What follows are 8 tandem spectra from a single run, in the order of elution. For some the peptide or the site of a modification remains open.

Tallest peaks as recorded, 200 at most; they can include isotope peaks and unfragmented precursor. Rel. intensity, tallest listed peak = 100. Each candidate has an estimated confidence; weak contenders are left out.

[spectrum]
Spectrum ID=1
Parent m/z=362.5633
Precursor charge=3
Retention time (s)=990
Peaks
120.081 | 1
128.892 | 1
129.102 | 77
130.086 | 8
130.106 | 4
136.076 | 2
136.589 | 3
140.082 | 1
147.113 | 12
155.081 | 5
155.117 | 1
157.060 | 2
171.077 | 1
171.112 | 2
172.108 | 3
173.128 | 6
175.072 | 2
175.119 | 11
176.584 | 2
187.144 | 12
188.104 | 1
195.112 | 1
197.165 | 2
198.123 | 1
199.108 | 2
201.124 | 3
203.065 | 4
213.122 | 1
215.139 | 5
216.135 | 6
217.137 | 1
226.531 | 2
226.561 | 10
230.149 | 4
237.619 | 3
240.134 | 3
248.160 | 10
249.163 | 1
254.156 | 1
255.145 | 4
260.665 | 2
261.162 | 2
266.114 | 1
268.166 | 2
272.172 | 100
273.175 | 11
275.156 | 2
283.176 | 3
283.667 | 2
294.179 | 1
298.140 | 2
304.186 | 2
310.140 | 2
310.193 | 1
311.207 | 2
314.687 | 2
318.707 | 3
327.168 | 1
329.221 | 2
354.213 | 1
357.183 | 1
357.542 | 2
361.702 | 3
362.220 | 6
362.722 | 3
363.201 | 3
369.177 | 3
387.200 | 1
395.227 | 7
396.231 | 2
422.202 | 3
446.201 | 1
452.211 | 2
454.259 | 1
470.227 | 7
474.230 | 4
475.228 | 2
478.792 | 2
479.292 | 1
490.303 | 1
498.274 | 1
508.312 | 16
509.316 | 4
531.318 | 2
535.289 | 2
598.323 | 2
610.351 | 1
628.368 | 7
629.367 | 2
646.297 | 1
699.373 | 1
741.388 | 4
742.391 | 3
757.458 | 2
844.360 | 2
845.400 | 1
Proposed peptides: no confident match

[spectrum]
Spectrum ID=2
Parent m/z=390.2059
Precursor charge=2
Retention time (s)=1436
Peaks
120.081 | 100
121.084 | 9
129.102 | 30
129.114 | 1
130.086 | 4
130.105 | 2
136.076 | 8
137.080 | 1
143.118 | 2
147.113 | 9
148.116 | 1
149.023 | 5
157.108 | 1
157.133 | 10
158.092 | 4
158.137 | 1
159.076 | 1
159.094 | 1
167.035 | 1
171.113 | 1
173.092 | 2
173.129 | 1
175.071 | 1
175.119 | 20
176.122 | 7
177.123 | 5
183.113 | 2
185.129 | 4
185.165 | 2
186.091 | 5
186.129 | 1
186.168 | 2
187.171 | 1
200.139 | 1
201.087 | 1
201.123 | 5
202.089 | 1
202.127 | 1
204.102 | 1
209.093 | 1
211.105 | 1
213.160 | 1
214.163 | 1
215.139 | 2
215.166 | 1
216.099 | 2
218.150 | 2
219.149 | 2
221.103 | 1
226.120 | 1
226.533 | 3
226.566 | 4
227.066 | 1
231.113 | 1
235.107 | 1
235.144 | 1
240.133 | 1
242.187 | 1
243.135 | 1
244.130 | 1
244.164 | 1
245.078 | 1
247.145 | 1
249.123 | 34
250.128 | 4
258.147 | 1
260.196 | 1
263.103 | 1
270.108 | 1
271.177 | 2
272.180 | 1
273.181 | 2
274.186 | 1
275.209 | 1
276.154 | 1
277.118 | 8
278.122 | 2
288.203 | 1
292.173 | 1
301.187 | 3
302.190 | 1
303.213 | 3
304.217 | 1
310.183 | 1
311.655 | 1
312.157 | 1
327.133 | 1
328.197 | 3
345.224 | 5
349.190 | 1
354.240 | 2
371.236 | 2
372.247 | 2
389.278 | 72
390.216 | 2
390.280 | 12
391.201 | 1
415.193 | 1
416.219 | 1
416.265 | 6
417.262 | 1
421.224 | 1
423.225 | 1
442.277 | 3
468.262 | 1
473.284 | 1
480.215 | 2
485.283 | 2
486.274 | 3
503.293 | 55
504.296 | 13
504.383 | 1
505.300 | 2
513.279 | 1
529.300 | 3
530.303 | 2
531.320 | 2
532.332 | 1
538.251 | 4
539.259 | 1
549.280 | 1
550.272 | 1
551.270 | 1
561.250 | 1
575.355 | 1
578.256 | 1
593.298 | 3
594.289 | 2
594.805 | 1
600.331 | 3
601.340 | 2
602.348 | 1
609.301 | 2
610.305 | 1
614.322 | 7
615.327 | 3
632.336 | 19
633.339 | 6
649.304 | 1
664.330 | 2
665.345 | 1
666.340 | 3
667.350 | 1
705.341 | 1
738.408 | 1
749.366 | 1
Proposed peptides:
1) FESAGIR (very likely, 90%)
Fragment annotation: 120.081 = Imm-F | 121.084 = Imm-F M+1 | 129.114 = Imm-R | 143.118 = int GI-CO | 157.108 = y1-H2O+ | 158.092 = y1-NH3+ | 159.076 = int SA | 159.094 = y1-NH3+ M+1 | 171.113 = int GI | 175.119 = y1+ | 216.099 = int SAG | 249.123 = a2+ | 250.128 = a2+ M+1 | 271.177 = y2-NH3+ | 277.118 = b2+ | 278.122 = b2+ M+1 | 288.203 = y2+ | 328.197 = y3-NH3+ | 345.224 = y3+ | 416.265 = y4+ | 485.283 = y5-H2O+ | 503.293 = y5+ | 504.296 = y5+ M+1 | 505.300 = y5+ M+2 | 614.322 = y6-H2O+ | 615.327 = y6-H2O+ M+1 | 632.336 = y6+ | 633.339 = y6+ M+1

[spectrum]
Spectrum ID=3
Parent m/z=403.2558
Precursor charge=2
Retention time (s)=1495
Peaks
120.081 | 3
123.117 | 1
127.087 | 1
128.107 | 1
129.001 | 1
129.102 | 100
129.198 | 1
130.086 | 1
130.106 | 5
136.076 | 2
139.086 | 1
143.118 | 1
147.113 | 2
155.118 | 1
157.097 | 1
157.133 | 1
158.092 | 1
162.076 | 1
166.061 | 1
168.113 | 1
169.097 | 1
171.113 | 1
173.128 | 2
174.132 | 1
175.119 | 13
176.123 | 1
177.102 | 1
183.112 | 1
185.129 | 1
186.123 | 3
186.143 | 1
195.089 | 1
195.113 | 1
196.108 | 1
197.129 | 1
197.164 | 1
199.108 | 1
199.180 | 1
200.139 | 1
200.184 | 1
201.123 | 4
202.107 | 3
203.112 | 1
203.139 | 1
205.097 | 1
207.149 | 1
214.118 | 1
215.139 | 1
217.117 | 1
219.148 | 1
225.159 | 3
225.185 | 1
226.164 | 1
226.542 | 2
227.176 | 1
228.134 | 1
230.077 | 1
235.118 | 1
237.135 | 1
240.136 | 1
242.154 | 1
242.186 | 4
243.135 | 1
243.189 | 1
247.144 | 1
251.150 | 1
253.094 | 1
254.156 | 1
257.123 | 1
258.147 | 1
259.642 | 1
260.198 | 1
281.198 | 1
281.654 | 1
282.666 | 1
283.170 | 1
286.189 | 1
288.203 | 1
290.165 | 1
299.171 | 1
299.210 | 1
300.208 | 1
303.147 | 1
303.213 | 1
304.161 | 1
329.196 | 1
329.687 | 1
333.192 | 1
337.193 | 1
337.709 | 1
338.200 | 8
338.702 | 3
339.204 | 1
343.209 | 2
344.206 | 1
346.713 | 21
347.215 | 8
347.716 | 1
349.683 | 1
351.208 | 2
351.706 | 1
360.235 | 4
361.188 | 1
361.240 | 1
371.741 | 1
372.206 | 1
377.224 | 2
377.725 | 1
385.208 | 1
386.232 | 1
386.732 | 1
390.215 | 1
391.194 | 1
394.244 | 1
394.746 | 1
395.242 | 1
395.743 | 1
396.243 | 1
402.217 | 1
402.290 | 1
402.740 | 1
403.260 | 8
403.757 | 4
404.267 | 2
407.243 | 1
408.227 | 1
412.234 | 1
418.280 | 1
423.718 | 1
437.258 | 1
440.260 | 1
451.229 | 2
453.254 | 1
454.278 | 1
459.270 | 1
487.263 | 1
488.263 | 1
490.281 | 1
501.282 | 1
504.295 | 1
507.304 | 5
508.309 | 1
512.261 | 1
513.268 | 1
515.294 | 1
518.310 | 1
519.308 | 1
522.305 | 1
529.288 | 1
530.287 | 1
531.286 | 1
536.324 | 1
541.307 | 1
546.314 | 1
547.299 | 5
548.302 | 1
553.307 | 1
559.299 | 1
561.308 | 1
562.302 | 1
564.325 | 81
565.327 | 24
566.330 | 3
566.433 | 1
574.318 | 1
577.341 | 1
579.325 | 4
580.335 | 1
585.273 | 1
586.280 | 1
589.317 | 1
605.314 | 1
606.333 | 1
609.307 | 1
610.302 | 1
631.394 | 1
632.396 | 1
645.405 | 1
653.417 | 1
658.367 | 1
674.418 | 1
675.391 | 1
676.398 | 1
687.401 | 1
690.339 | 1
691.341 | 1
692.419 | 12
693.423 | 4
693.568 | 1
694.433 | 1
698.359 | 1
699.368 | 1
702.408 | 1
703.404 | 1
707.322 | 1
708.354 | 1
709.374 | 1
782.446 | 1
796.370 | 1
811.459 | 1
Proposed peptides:
1) IIGHPIR (likely, 65%)
2) anything else (long shot, 35%)
Fragment annotation: 158.092 = y1-NH3+ | 175.119 = y1+ | 176.123 = y1+ M+1 | 199.180 = a2+ | 200.184 = a2+ M+1 | 227.176 = b2+ | 288.203 = y2+ | 338.200 = y6-NH3++ | 338.702 = y6-NH3++ M+1 | 339.204 = y6-NH3++ M+2 | 346.713 = y6++ | 347.215 = y6++ M+1 | 347.716 = y6++ M+2 | 394.746 = parent-NH3++ | 518.310 = b5+ | 631.394 = b6+ | 675.391 = y6-NH3+ | 676.398 = y6-NH3+ M+1 | 692.419 = y6+ | 693.423 = y6+ M+1 | 694.433 = y6+ M+2

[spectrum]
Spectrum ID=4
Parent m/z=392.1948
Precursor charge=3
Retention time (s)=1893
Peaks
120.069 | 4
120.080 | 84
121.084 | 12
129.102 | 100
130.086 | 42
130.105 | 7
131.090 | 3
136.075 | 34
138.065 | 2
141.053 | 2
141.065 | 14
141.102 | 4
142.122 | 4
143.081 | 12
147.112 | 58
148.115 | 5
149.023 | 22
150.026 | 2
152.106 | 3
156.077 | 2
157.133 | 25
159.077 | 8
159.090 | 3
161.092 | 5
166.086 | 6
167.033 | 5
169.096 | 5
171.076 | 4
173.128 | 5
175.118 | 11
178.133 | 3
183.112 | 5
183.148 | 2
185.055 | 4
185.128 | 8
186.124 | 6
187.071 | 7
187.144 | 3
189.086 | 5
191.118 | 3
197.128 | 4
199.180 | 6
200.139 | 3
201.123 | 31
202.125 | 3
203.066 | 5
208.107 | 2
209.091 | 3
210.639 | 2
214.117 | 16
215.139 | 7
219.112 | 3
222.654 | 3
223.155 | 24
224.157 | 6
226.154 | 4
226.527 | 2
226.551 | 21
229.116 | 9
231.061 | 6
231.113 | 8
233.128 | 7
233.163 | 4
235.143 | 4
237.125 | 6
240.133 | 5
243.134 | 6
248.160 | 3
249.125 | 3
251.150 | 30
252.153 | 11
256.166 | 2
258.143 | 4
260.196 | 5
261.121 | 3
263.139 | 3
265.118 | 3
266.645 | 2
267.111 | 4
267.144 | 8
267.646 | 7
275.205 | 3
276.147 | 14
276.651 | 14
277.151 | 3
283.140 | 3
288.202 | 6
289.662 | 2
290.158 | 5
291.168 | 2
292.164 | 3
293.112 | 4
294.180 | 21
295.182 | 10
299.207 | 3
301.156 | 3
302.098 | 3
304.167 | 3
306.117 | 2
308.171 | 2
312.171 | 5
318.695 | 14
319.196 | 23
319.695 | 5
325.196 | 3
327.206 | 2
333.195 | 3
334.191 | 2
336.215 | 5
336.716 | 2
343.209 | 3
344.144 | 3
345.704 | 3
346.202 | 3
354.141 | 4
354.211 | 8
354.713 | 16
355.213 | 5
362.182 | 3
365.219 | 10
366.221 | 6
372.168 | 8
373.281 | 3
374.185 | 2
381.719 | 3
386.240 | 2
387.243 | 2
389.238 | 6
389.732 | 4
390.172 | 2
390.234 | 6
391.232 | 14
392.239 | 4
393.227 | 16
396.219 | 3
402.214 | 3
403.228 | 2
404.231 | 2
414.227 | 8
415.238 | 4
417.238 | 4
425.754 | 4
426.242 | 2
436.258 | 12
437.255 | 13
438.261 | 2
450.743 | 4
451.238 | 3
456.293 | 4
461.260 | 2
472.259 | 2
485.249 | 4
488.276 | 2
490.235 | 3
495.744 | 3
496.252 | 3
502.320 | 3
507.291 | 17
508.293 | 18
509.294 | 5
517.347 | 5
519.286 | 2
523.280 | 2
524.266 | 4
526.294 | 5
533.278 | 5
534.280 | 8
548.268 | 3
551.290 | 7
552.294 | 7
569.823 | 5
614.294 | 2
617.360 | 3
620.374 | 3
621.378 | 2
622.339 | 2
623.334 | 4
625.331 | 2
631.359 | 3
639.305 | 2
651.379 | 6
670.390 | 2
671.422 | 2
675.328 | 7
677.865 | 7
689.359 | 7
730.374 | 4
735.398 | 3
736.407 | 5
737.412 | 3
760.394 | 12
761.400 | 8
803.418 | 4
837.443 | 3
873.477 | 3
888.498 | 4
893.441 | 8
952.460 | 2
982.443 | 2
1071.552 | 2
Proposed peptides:
1) ADDLAYHIEK (very likely, 85%)
2) anything else (long shot, 15%)
Fragment annotation: 129.102 = y1-H2O+ | 130.086 = y1-NH3+ | 130.105 = y1-H2O+ M+1 | 131.090 = y1-NH3+ M+1 | 136.075 = Imm-Y | 147.112 = y1+ | 148.115 = y1+ M+1 | 159.077 = a2+ | 187.071 = b2+ | 258.143 = y2-H2O+ | 302.098 = b3+ | 389.238 = y3+ | 526.294 = y4+ | 689.359 = y5+ | 760.394 = y6+ | 761.400 = y6+ M+1 | 873.477 = y7+
Probable co-eluting peptide: HLGKDIAAAFK (3+), giving 251.150 = b2+ | 294.180 = y2+ | 308.171 = b3+ | 365.219 = y3+ | 507.291 = y5+ | 551.290 = b5+ | 620.374 = y6+ | 735.398 = y7+

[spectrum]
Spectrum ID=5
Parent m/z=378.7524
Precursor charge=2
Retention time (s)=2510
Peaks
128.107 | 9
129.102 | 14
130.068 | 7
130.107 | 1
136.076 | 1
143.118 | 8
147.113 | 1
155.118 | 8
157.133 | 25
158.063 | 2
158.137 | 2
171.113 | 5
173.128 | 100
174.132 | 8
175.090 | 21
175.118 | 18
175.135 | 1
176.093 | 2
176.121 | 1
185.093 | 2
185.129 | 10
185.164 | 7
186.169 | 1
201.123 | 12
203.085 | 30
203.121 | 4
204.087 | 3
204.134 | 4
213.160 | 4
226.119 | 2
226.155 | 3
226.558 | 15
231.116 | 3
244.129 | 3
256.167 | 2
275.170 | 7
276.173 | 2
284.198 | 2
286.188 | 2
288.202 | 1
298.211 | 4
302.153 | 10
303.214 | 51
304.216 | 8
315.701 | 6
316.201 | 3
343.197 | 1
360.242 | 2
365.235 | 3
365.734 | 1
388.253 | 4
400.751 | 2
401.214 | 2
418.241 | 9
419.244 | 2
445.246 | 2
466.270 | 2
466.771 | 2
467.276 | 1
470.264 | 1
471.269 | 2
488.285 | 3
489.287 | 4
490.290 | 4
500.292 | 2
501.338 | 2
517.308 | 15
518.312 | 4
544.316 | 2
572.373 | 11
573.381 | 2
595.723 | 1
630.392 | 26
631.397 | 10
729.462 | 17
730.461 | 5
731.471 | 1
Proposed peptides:
1) AIALIAGK (very likely, 90%)
Fragment annotation: 129.102 = y1-H2O+ | 130.107 = y1-H2O+ M+1 | 147.113 = y1+ | 157.133 = a2+ | 158.137 = a2+ M+1 | 185.129 = b2+ | 204.134 = y2+ | 256.167 = b3+ | 275.170 = y3+ | 276.173 = y3+ M+1 | 388.253 = y4+ | 501.338 = y5+ | 572.373 = y6+ | 573.381 = y6+ M+1
Probable co-eluting peptide: TVMAVLVDKR (3+), giving 175.118 = y1+ | 201.123 = b2+ | 303.214 = y2+ | 418.241 = y3+ | 517.308 = y4+ | 630.392 = y5+ | 729.462 = y6+

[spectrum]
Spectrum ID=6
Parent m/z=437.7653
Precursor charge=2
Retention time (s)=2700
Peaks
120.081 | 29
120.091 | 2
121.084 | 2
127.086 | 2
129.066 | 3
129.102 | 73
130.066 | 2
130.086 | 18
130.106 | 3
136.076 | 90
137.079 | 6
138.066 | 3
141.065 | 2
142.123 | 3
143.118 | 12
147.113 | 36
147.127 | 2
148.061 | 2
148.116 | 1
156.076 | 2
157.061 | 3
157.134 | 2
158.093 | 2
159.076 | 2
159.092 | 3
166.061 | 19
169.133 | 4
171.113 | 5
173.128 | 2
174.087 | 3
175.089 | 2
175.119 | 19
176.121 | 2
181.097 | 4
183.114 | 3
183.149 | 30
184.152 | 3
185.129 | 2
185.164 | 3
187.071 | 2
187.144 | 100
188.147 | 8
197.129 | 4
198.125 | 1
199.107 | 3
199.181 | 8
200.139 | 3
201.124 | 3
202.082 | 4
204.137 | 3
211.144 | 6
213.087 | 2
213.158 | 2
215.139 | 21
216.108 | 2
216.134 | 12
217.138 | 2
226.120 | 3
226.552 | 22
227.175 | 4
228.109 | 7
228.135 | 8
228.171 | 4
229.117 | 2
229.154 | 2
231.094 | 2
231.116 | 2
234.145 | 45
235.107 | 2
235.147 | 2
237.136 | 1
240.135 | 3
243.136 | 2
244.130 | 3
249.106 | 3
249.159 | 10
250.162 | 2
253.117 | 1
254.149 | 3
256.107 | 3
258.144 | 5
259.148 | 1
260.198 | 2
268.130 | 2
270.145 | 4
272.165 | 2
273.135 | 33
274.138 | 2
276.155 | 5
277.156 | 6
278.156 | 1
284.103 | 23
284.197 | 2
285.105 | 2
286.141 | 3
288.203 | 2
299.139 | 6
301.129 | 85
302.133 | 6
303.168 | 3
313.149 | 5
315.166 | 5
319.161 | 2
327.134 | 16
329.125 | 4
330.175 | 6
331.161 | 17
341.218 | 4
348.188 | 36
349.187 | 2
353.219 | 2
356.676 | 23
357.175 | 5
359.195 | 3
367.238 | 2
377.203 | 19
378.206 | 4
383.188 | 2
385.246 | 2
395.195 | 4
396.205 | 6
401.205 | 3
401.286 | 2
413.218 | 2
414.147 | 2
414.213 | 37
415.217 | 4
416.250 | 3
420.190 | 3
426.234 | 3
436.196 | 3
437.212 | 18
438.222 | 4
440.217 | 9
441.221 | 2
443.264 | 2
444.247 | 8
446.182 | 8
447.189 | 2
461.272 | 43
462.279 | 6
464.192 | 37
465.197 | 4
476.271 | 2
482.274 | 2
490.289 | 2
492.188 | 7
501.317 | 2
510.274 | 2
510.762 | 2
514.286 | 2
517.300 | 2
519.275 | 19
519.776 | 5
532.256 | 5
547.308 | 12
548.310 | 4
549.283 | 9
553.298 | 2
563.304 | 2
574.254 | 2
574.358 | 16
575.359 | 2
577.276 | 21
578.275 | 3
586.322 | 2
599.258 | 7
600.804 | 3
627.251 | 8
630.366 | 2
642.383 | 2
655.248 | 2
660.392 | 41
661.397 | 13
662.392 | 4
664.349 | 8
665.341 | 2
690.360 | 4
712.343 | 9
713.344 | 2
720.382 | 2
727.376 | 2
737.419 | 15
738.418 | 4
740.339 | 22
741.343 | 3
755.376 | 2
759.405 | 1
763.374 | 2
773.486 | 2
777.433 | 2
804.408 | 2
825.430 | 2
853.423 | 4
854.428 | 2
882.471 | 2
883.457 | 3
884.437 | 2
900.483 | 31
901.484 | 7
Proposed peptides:
1) TILGITEK (very likely, 90%)
Fragment annotation: 129.102 = y1-H2O+ | 130.086 = y1-NH3+ | 130.106 = y1-H2O+ M+1 | 147.113 = y1+ | 148.116 = y1+ M+1 | 187.144 = a2+ | 188.147 = a2+ M+1 | 197.129 = b2-H2O+ | 215.139 = b2+ | 237.136 = y4-NH3++ | 258.144 = y2-H2O+ | 259.148 = y2-H2O+ M+1 | 276.155 = y2+ | 359.195 = y3-H2O+ | 367.238 = b4-H2O+ | 377.203 = y3+ | 378.206 = y3+ M+1 | 385.246 = b4+ | 490.289 = y4+ | 547.308 = y5+ | 548.310 = y5+ M+1 | 642.383 = y6-H2O+ | 660.392 = y6+ | 661.397 = y6+ M+1
Probable co-eluting peptide: IYHYYILNSK (3+), giving 234.145 = y2+ | 277.156 = b2+ | 348.188 = y3+ | 414.213 = b3+ | 461.272 = y4+ | 574.358 = y5+ | 577.276 = b4+ | 737.419 = y6+ | 740.339 = b5+ | 853.423 = b6+ | 900.483 = y7+

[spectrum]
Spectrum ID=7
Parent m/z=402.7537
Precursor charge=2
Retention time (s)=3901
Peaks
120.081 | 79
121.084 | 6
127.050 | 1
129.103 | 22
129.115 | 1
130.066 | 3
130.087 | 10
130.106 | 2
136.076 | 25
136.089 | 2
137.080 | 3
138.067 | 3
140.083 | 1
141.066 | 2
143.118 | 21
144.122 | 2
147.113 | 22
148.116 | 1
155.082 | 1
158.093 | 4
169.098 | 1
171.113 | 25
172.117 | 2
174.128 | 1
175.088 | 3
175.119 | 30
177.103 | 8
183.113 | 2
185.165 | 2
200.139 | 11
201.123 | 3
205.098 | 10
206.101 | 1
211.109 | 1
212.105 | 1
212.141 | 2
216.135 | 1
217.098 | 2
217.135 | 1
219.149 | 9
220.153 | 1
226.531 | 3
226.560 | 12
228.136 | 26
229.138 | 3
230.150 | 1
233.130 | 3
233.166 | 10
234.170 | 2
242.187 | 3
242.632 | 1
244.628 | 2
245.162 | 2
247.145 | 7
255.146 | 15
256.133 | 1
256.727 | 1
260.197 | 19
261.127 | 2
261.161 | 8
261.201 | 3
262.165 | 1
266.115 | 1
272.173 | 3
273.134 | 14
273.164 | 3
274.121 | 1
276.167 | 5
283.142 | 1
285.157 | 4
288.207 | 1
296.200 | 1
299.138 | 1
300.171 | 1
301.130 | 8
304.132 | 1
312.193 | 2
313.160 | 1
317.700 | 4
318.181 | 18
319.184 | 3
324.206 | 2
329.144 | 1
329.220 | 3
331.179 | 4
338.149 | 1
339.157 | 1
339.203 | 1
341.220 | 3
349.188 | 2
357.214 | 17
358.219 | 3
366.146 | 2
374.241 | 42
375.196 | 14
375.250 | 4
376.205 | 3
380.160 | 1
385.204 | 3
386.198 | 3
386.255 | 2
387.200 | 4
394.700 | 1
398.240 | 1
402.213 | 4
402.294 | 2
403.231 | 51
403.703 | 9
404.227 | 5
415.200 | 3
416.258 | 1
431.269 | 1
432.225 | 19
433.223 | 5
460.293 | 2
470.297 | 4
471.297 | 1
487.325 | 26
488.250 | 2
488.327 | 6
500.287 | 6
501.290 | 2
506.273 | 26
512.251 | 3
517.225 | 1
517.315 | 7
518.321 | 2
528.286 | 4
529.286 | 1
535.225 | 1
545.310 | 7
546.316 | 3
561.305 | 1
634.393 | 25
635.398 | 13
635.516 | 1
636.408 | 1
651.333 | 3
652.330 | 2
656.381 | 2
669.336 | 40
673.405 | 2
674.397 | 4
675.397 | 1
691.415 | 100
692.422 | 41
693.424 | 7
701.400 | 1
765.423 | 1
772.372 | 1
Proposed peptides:
1) LGFINLK (very likely, 95%)
Fragment annotation: 120.081 = Imm-F | 121.084 = Imm-F M+1 | 129.103 = y1-H2O+ | 130.087 = y1-NH3+ | 143.118 = a2+ | 144.122 = a2+ M+1 | 147.113 = y1+ | 148.116 = y1+ M+1 | 171.113 = b2+ | 172.117 = b2+ M+1 | 177.103 = int GF-CO | 200.139 = int IN-CO | 205.098 = int GF | 206.101 = int GF M+1 | 228.136 = int IN | 229.138 = int IN M+1 | 233.166 = int FI-CO | 234.170 = int FI-CO M+1 | 242.187 = y2-H2O+ | 260.197 = y2+ | 261.161 = int FI | 261.201 = y2+ M+1 | 262.165 = int FI M+1 | 300.171 = b3-H2O+ | 317.700 = y5++ | 318.181 = b3+ | 319.184 = b3+ M+1 | 341.220 = int INL | 357.214 = y3-NH3+ | 358.219 = y3-NH3+ M+1 | 374.241 = y3+ | 431.269 = b4+ | 432.225 = int GFIN | 470.297 = y4-NH3+ | 471.297 = y4-NH3+ M+1 | 487.325 = y4+ | 488.327 = y4+ M+1 | 517.315 = a5+ | 518.321 = a5+ M+1 | 528.286 = b5-NH3+ | 529.286 = b5-NH3+ M+1 | 545.310 = b5+ | 546.316 = b5+ M+1 | 634.393 = y5+ | 635.398 = y5+ M+1 | 691.415 = y6+ | 692.422 = y6+ M+1 | 693.424 = y6+ M+2

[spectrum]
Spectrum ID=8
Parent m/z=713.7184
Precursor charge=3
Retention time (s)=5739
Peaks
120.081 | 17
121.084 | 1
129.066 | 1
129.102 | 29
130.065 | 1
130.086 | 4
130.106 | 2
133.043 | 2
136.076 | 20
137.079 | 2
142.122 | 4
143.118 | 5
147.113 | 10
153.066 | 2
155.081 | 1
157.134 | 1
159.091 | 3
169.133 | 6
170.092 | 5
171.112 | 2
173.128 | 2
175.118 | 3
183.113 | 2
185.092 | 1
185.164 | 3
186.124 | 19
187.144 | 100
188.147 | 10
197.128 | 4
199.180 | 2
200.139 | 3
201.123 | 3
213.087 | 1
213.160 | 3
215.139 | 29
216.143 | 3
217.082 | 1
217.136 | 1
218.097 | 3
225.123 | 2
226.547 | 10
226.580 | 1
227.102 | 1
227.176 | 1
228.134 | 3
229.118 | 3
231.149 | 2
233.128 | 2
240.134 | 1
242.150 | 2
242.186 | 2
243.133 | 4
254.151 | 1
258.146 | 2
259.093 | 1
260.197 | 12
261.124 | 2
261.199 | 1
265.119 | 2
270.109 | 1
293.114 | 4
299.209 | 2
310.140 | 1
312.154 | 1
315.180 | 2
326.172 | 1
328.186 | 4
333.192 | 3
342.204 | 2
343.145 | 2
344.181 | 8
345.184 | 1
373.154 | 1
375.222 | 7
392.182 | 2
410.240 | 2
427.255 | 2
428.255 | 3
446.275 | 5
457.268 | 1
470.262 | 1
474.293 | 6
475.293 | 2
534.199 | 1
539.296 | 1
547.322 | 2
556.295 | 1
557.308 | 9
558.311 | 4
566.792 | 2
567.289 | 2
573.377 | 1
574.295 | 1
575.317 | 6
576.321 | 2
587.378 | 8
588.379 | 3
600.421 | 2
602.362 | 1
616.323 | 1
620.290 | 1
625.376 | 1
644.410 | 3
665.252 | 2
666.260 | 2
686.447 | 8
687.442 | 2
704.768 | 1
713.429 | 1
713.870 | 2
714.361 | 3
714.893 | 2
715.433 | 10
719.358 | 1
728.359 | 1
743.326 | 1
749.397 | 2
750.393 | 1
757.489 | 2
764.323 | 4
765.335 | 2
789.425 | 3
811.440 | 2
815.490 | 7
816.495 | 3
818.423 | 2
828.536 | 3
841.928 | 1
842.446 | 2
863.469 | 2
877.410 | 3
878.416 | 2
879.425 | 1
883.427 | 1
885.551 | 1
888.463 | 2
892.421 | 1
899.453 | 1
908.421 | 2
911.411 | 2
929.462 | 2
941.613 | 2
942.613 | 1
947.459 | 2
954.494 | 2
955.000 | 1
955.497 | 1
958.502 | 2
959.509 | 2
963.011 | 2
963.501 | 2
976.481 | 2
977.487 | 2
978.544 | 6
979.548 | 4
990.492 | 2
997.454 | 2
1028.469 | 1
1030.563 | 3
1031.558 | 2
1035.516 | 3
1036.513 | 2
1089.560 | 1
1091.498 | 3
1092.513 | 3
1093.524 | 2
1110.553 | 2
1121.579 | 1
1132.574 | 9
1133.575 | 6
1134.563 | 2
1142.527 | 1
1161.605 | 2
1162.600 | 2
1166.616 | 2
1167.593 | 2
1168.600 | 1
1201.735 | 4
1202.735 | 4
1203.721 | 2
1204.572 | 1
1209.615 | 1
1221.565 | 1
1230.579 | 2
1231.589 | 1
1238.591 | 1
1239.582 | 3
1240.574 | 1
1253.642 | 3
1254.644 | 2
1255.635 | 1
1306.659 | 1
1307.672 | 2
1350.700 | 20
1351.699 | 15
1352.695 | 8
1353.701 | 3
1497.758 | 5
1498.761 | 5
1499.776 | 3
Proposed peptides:
1) TIELGKFPSGMYEVIVDIK (near certain, 99%)
Fragment annotation: 120.081 = Imm-F | 121.084 = Imm-F M+1 | 129.102 = y1-H2O+ | 130.086 = y1-NH3+ | 130.106 = y1-H2O+ M+1 | 136.076 = Imm-Y | 137.079 = Imm-Y M+1 | 143.118 = int LG-CO | 147.113 = y1+ | 171.112 = int LG | 185.092 = int PS | 185.164 = int VI-CO | 186.124 = int GK | 187.144 = a2+ | 188.147 = a2+ M+1 | 197.128 = b2-H2O+ | 201.123 = int EV-CO | 213.160 = int VI | 215.139 = b2+ | 216.143 = b2+ M+1 | 225.123 = int IE-H2O | 229.118 = int EV | 242.186 = y2-H2O+ | 243.133 = int IE | 260.197 = y2+ | 261.199 = y2+ M+1 | 265.119 = int YE-CO | 293.114 = int YE | 299.209 = int LGK | 326.172 = b3-H2O+ | 328.186 = int IVD | 333.192 = int GKF | 342.204 = int EVI | 344.181 = b3+ | 345.184 = b3+ M+1 | 373.154 = int PSGM | 375.222 = y3+ | 392.182 = int YEV | 427.255 = int VIVD | 428.255 = int ELGK | 446.275 = int LGKF | 457.268 = b4+ | 474.293 = y4+ | 475.293 = y4+ M+1 | 587.378 = y5+ | 588.379 = y5+ M+1 | 686.447 = y6+ | 749.397 = y13++ | 815.490 = y7+ | 816.495 = y7+ M+1 | 954.494 = y17-NH3++ | 955.000 = y17-NH3++ M+1 | 955.497 = y17-NH3++ M+2 | 963.011 = y17++ | 978.544 = y8+ | 979.548 = y8+ M+1 | 1030.563 = b10+ | 1031.558 = b10+ M+1 | 1161.605 = b11+ | 1162.600 = b11+ M+1 | 1166.616 = y10+ | 1253.642 = y11+ | 1254.644 = y11+ M+1 | 1306.659 = b12-H2O+ | 1307.672 = b12-H2O+ M+1 | 1350.700 = y12+ | 1351.699 = y12+ M+1 | 1352.695 = y12+ M+2 | 1353.701 = y12+ M+3 | 1497.758 = y13+ | 1498.761 = y13+ M+1 | 1499.776 = y13+ M+2

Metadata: The specimen is from Fervidobacterium pennivorans DSM 9078. Sample conditions: strain: DSM 9078; genome: CP003260. Digestion: trypsin. Data acquired on Orbitrap Exploris 480.